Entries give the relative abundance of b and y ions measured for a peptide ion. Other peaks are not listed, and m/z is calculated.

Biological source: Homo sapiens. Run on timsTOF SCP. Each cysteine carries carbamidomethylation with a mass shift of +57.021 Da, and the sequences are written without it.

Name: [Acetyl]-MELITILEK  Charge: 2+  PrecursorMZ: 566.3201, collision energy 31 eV
- m_z 276.1554 int 36 assignment y2
- m_z 303.1009 int 76 assignment b2
- m_z 389.2395 int 46 assignment y3
- m_z 416.1850 int 38 assignment b3
- m_z 502.3235 int 31 assignment y4
- m_z 529.2690 int 20 assignment b4
- m_z 603.3712 int 100 assignment y5
- m_z 630.3167 int 31 assignment b5
- m_z 716.4553 int 89 assignment y6
- m_z 743.4008 int 15 assignment b6
- m_z 829.5393 int 41 assignment y7
- m_z 856.4849 int 14 assignment b7
- m_z 958.5819 int 21 assignment y8

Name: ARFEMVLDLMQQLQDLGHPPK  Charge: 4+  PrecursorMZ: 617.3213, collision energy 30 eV
- m_z 318.1521 int 100 assignment b5++
- m_z 341.2183 int 51 assignment y3
- m_z 478.2773 int 45 assignment y4
- m_z 504.2565 int 46 assignment b4
- m_z 566.8091 int 77 assignment y10++
- m_z 603.8041 int 30 assignment b10++
- m_z 630.8384 int 48 assignment y11++
- m_z 635.2970 int 31 assignment b5
- m_z 648.3828 int 46 assignment y6
- m_z 696.3586 int 94 assignment y12++
- m_z 734.3654 int 88 assignment b6
- m_z 752.9007 int 61 assignment y13++
- m_z 763.4097 int 38 assignment y7
- m_z 810.4141 int 57 assignment y14++
- m_z 847.4495 int 29 assignment b7
- m_z 866.9562 int 43 assignment y15++
- m_z 916.4904 int 60 assignment y16++
- m_z 962.4764 int 26 assignment b8
- m_z 1132.6110 int 40 assignment y10

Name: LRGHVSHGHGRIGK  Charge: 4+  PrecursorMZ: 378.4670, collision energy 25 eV
- m_z 232.6400 int 98 assignment b4++
- m_z 270.1924 int 56 assignment b2
- m_z 282.1743 int 14 assignment b5++
- m_z 317.2183 int 51 assignment y3
- m_z 394.2197 int 76 assignment b7++
- m_z 431.2437 int 80 assignment y8++
- m_z 464.2728 int 100 assignment b4
- m_z 473.3195 int 41 assignment y4
- m_z 474.7597 int 5 assignment y9++
- m_z 530.3409 int 36 assignment y5
- m_z 563.3412 int 37 assignment b5
- m_z 650.3733 int 30 assignment b6
- m_z 654.3632 int 22 assignment b12++
- m_z 667.3998 int 55 assignment y6
- m_z 724.4213 int 57 assignment y7
- m_z 844.4537 int 46 assignment b8

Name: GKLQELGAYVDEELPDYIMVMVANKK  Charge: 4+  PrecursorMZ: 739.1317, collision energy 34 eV
- m_z 460.2878 int 71 assignment y4
- m_z 480.7611 int 61 assignment b9++
- m_z 556.3090 int 40 assignment b5
- m_z 690.3967 int 34 assignment y6
- m_z 704.8700 int 100 assignment y12++
- m_z 761.4120 int 32 assignment y13++
- m_z 797.4516 int 22 assignment b8
- m_z 825.9333 int 61 assignment y14++
- m_z 890.4546 int 60 assignment y15++
- m_z 920.5056 int 35 assignment y8
- m_z 960.5149 int 59 assignment b9
- m_z 1059.5834 int 15 assignment b10

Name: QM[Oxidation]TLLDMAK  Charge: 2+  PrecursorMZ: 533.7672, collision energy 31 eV
- m_z 276.1013 int 43 assignment b2
- m_z 349.1904 int 53 assignment y3
- m_z 464.2173 int 100 assignment y4
- m_z 577.3014 int 39 assignment y5
- m_z 690.3855 int 44 assignment y6
- m_z 791.4332 int 71 assignment y7

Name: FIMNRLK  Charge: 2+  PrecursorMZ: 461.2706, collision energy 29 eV
- m_z 260.1969 int 16 assignment y2
- m_z 261.1598 int 36 assignment b2
- m_z 416.2980 int 22 assignment y3
- m_z 530.3409 int 74 assignment y4
- m_z 661.3814 int 100 assignment y5
- m_z 662.3443 int 23 assignment b5
- m_z 774.4655 int 45 assignment y6

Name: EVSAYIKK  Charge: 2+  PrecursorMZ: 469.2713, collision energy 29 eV
- m_z 275.2078 int 30 assignment y2
- m_z 316.1503 int 29 assignment b3
- m_z 387.1874 int 16 assignment b4
- m_z 388.2918 int 24 assignment y3
- m_z 550.2507 int 22 assignment b5
- m_z 551.3552 int 99 assignment y4
- m_z 622.3923 int 52 assignment y5
- m_z 709.4243 int 100 assignment y6
- m_z 791.4298 int 14 assignment b7
- m_z 808.4927 int 20 assignment y7

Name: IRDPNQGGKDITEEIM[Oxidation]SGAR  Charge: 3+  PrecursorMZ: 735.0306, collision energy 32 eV
- m_z 385.2194 int 48 assignment b3
- m_z 537.2449 int 51 assignment y5
- m_z 541.2729 int 83 assignment b10++
- m_z 596.3151 int 63 assignment b5
- m_z 597.8149 int 87 assignment b11++
- m_z 648.3387 int 100 assignment b12++
- m_z 777.3813 int 65 assignment b14++
- m_z 779.3716 int 48 assignment y7
- m_z 838.4166 int 17 assignment b8
- m_z 907.4411 int 35 assignment b16++
- m_z 908.4142 int 56 assignment y8
- m_z 909.9362 int 74 assignment y17++
- m_z 1009.4619 int 40 assignment y9
- m_z 1045.5002 int 74 assignment y19++
- m_z 1081.5385 int 39 assignment b10
- m_z 1237.5729 int 45 assignment y11

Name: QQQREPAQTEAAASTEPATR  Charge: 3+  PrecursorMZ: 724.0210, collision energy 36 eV
- m_z 419.7119 int 86 assignment b7++
- m_z 444.2565 int 22 assignment y4
- m_z 534.2651 int 100 assignment b9++
- m_z 573.2991 int 91 assignment y5
- m_z 634.3049 int 83 assignment b11++
- m_z 669.8235 int 96 assignment b12++
- m_z 670.3267 int 59 assignment b5
- m_z 674.3468 int 61 assignment y6
- m_z 705.3420 int 54 assignment b13++
- m_z 761.3788 int 92 assignment y7
- m_z 767.3795 int 67 assignment b6
- m_z 832.4159 int 76 assignment y8
- m_z 838.4166 int 33 assignment b7
- m_z 903.4531 int 51 assignment y9
- m_z 957.4692 int 73 assignment y18++
- m_z 974.4902 int 82 assignment y10
- m_z 1067.5228 int 46 assignment b9
- m_z 1103.5327 int 65 assignment y11
- m_z 1267.6025 int 23 assignment b11

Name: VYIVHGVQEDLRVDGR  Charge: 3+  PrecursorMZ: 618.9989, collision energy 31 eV
- m_z 263.1390 int 86 assignment b2
- m_z 358.2141 int 97 assignment y6++
- m_z 376.2231 int 63 assignment b3
- m_z 446.2358 int 53 assignment y4
- m_z 475.2915 int 64 assignment b4
- m_z 544.2782 int 57 assignment y9++
- m_z 612.3504 int 28 assignment b5
- m_z 622.3231 int 100 assignment y11++
- m_z 690.8525 int 52 assignment y12++
- m_z 740.3868 int 65 assignment y13++
- m_z 796.9288 int 99 assignment y14++
- m_z 812.4281 int 54 assignment b14++
- m_z 878.4604 int 74 assignment y15++

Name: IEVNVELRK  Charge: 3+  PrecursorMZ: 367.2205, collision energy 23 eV
- m_z 303.2139 int 66 assignment y2
- m_z 342.2024 int 46 assignment b3
- m_z 416.2980 int 33 assignment y3
- m_z 429.2638 int 61 assignment y7++
- m_z 456.2453 int 68 assignment b4
- m_z 493.7851 int 54 assignment y8++
- m_z 545.3406 int 100 assignment y4
- m_z 644.4090 int 77 assignment y5
- m_z 758.4519 int 51 assignment y6
- m_z 857.5203 int 61 assignment y7